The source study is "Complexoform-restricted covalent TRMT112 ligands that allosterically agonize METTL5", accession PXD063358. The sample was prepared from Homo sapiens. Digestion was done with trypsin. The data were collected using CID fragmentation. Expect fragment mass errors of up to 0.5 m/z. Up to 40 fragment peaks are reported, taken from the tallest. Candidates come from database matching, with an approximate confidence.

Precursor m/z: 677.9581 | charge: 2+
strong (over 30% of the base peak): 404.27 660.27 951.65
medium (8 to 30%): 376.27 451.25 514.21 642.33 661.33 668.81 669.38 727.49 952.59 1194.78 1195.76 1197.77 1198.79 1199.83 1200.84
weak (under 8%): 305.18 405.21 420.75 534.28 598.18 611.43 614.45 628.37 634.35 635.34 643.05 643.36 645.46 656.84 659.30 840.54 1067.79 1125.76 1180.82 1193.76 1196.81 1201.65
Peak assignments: y5+ at 628.37, y8+ at 951.65, b1+ at 404.27, b3+ at 614.45, b4+ at 727.49, b5+ at 840.54, b7+ at 1067.79, b8+ at 1180.82, y5-NH3+ at 611.43, a1+ at 376.27, parent-H2O++ at 668.81, b1+ isotope at 405.21, y8+ isotope at 952.59
First choice: (tmtpro)-VPLILNLIR
Confidence: 99%
Chemical formula: C58[13C]7H116N14[15N]2O14; Explained intensity: 47%; Cleavages seen: 6 of 8; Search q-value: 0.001; Protein: Mediator of RNA polymerase II transcription subunit 1 (MED1, Q15648); Position in protein: 404-412; Protein's organism: Homo sapiens; Neutral mass: 1353.902 Da; Order not fixed by the main ion series: P2-L3, N6-L7